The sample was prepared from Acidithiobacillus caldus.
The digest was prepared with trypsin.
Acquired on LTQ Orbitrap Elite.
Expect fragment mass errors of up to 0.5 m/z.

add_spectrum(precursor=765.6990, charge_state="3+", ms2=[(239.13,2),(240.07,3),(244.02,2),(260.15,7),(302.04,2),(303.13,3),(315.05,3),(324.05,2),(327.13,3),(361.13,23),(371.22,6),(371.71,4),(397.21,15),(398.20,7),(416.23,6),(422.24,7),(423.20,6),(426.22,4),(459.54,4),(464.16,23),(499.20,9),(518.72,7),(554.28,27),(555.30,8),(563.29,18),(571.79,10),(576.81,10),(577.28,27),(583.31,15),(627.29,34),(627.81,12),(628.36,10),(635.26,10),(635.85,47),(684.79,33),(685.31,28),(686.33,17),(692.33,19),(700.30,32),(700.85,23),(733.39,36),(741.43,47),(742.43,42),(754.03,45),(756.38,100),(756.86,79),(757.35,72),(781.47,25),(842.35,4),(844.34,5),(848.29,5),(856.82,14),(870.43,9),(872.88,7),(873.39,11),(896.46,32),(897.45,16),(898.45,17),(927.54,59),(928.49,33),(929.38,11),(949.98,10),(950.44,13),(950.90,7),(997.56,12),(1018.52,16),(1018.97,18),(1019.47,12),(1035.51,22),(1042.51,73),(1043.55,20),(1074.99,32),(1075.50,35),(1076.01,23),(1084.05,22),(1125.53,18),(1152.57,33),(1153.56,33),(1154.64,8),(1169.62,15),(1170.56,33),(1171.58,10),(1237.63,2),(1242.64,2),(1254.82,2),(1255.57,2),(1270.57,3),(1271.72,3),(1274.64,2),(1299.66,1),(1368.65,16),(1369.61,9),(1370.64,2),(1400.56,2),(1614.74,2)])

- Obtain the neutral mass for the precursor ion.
  First m/z − 1.00728, then × 3: 2294.075 Da.

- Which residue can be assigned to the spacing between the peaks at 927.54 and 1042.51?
  Spacing 114.97 -> aspartate (D), residue mass 115.03.

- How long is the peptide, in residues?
  A total of 20 residues.

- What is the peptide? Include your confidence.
  KVGHEMVDTQQDGEGTWHIK [99%]

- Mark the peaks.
  260.15: y2 +IK; 397.21: y3 +H; 583.31: y4 +W; 741.43: y6 +GT; 371.22: y6^2+; 870.43: y7 +E; 927.54: y8 +G; 1042.51: y9 +D; 1170.56: y10 +Q; 700.30: y12^2+ +TQ; 873.39: y15^2+ +MVD; 1084.05: y19^2+; 422.24: b4; 781.47: b7 +EMV; 896.46: b8 +D; 997.56: b9 +T; 499.20: b9^2+; 1125.53: b10 +Q; 563.29: b10^2+; 627.29: b11^2+ +Q; 1368.65: b12 +D; 684.79: b12^2+; 856.82: b16^2+; 571.79: b16^3+; 949.98: b17^2+ +W; 1018.52: b18^2+ +H; 1074.99: b19^2+ +I; 554.28: b10-18^2+; 897.45: b8 isotope; 928.49: y8 isotope; 1043.55: y9 isotope; 1171.58: y10 isotope; 1369.61: b12 isotope

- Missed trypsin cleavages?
  Missed sites: 1, after K1.

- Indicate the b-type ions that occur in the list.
  b4, b7, b8, b9, b10, b11, b12, b16, b17, b18 and b19.

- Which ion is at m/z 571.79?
  The peak at m/z 571.79 is b16^3+: the first 16 residues (KVGHEMVDTQQDGEGT), charge 3+.

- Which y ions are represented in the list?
  y2, y3, y4, y6, y7, y8, y9, y10, y12, y15 and y19.